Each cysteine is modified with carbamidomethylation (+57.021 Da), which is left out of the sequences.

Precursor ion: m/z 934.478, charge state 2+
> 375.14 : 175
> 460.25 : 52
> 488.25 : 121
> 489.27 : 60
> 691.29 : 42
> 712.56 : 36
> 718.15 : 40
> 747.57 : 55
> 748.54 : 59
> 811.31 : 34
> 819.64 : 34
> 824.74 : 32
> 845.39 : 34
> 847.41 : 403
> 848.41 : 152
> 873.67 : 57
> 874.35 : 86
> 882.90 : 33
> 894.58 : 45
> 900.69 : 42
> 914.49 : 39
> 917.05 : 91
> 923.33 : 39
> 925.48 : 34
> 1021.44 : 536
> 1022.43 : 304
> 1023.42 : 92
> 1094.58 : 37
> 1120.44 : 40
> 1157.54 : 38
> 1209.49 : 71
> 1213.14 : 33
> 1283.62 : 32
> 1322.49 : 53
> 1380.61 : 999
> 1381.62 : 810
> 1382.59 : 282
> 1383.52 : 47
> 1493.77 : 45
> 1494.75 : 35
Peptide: VFQIPYVPGEDEAYIK (90%)
PTMs: none
Monoisotopic mass: 1866.9404 Da
Bond coverage: 6 of 15
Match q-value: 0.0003
Protein's organism: Ceratopteris richardii
Order not fixed by the main ion series: V1-F2, P8-K16
Fragment matches:
- 1021.44: y(9)
- 1120.44: y(10)
- 1283.62: y(11)
- 1380.61: y(12)
- 1493.77: y(13)
- 747.57: y(13)^2
- 811.31: y(14)^2
- 375.14: b(3)
- 488.25: b(4)
- 748.54: b(6)
- 847.41: b(7)
- 460.25: a(4)
- 925.48: precursor-H2O^2
- 848.41: b(7) iso1
- 1022.43: y(9) iso1
- 1381.62: y(12) iso1
- 1494.75: y(13) iso1

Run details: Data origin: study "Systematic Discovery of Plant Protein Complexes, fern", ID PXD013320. The biological source of the sample is Ceratopteris richardii. The sample: run type: fraction series; material: frond extract; extract: native extract, size exclusion chromatography. Protease for the digest: trypsin. The mass spectrometer used for acquisition was Orbitrap Fusion. MS2 resolution: low (0.5 m/z tolerance).